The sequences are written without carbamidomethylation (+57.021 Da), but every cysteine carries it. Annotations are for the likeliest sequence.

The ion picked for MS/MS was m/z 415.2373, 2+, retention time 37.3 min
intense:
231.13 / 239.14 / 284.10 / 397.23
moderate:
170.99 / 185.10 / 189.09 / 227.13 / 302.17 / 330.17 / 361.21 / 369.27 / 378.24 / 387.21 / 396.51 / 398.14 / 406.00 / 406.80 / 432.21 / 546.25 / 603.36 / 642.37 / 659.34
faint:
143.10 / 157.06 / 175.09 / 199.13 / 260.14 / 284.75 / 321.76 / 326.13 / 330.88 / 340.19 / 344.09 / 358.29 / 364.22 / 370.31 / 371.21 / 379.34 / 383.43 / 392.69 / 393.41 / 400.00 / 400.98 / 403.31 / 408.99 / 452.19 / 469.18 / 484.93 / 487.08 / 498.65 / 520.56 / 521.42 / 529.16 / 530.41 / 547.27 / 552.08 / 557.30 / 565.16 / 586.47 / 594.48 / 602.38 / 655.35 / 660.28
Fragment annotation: 175.09 (y1) | 361.21 (y2) | 432.21 (y3) | 546.25 (y4) | 659.34 (y5) | 330.17 (y5^2) | 387.21 (y6^2) | 284.10 (b3) | 469.18 (b5) | 655.35 (b6) | 157.06 (y1-18) | 642.37 (y5-17) | 452.19 (b5-17) | 143.10 (a2) | 406.00 (parent-18^2) | 547.27 (y4 iso1) | 660.28 (y5 iso1)
Likeliest peptide: GLLNAWR
Reliability: 0.99
Chemical formula: C38H60N12O9; Mass error: -0.7 ppm; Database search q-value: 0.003; Residues whose order the peaks leave open: none

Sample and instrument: Acquisition details: instrument Orbitrap Fusion ETD, fragmentation CID. Expect fragment mass errors of up to 0.5 m/z. Source: synthetic peptides.